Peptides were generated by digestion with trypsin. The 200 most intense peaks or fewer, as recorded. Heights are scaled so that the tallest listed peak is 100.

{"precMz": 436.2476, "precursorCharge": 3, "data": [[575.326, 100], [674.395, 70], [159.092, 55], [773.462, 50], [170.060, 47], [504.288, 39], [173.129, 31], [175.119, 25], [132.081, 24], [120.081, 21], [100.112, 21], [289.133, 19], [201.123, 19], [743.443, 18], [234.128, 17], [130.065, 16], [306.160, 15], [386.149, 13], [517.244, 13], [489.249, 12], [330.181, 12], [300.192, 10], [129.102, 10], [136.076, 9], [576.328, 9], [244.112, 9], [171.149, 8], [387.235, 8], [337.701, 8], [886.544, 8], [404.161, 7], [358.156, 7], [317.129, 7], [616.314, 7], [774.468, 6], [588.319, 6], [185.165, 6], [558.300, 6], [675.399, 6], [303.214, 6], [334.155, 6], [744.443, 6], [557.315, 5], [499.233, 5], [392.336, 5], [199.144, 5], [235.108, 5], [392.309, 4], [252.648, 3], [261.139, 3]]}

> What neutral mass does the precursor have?
The neutral mass is 1305.721 Da, from (m/z − 1.00728) × 3.

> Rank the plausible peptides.
WFSIVVASNKR [0.99]

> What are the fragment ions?
m/z 575.326: y5
m/z 674.395: y6
m/z 159.092: W immonium
m/z 773.462: y7
m/z 504.288: y4
m/z 173.129: int SI-CO
m/z 175.119: y1
m/z 120.081: F immonium
m/z 201.123: int SI
m/z 306.160: a2
m/z 300.192: int SIV
m/z 576.328: y5 iso1
m/z 171.149: int VV-CO
m/z 387.235: y7 2+
m/z 337.701: y6 2+
m/z 886.544: y8
m/z 774.468: y7 iso1
m/z 558.300: y5-NH3
m/z 675.399: y6 iso1
m/z 303.214: y2
m/z 334.155: b2
m/z 557.315: y5-H2O
m/z 199.144: int VV
m/z 235.108: int FS
m/z 252.648: y4 2+

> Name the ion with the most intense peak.
m/z 575.326 corresponds to y5, i.e. the last 5 residues (ASNKR), charge 1+.

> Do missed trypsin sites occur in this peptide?
The chain stayed uncut after K10, which makes 1.

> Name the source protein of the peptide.
Major urinary protein (P02761), residues 38 to 48 (other genes whose proteins hold it: 8).

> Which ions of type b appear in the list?
b2.